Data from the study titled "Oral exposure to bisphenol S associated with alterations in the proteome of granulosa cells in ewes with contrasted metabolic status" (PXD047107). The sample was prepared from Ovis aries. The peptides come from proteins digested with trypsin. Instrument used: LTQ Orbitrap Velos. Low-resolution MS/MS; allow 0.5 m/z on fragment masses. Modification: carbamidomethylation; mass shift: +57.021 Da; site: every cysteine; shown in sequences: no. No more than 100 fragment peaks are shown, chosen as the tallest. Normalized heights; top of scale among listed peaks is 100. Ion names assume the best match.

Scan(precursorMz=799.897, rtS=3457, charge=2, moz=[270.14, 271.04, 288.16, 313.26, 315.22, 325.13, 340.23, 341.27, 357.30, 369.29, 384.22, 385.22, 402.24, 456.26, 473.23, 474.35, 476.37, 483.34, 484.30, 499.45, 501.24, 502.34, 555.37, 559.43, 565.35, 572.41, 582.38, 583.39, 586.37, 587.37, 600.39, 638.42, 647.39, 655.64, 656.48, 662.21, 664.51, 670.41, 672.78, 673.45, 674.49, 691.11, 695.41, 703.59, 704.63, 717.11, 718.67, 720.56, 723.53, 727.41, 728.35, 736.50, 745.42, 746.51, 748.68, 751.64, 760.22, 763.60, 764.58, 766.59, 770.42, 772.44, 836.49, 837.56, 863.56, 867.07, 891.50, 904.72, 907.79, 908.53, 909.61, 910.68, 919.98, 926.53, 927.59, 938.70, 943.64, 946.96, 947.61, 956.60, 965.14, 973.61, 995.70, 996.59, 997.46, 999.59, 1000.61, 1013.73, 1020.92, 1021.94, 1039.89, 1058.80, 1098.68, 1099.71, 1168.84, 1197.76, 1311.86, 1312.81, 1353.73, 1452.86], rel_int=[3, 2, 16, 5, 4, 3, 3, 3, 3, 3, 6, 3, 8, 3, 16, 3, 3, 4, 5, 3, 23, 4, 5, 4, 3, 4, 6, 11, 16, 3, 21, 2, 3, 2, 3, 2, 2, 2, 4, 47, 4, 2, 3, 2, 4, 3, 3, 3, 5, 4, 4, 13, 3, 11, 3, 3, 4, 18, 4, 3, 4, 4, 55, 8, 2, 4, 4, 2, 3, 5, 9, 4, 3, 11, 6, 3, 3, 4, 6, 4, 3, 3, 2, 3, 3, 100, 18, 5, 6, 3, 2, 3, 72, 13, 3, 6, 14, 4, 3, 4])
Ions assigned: 586.37 [y(5)+], 673.45 [y(6)+ +S], 836.49 [y(7)+ +Y], 999.59 [y(8)+ +Y], 1098.68 [y(9)+ +V], 1197.76 [y(10)+ +V], 1311.86 [y(11)+ +N], 288.16 [b(2)+ +WT], 402.24 [b(3)+ +N], 501.24 [b(4)+ +V], 600.39 [b(5)+ +V], 763.60 [b(6)+ +Y], 926.53 [b(7)+ +Y], 1353.73 [b(11)+], 1452.86 [b(12)+ +V], 357.30 [y(3)-H2O+], 270.14 [b(2)-H2O+], 384.22 [b(3)-H2O+], 483.34 [b(4)-H2O+], 484.30 [b(4)-NH3+], 582.38 [b(5)-H2O+], 583.39 [b(5)-NH3+], 745.42 [b(6)-H2O+], 746.51 [b(6)-NH3+], 908.53 [b(7)-H2O+], 909.61 [b(7)-NH3+], 996.59 [b(8)-NH3+], 473.23 [a(4)+], 572.41 [a(5)+], 502.34 [b(4)+ 13C], 587.37 [y(5)+ 13C], 674.49 [y(6)+ 13C], 764.58 [b(6)+ 13C], 837.56 [y(7)+ 13C], 910.68 [b(7)-NH3+ 13C], 927.59 [b(7)+ 13C], 1000.61 [y(8)+ 13C], 1099.71 [y(9)+ 13C], 1312.81 [y(11)+ 13C]
Potential peptides:
#1 WTNVVYYSPNEVK (prob. 99%)
Modified residues: none
Molecular formula: C75H107N17O22
Monoisotopic mass: 1597.7777 Da
Precursor neutral mass: 1597.779 Da
Order taken from the database: W1-T2, P9-E11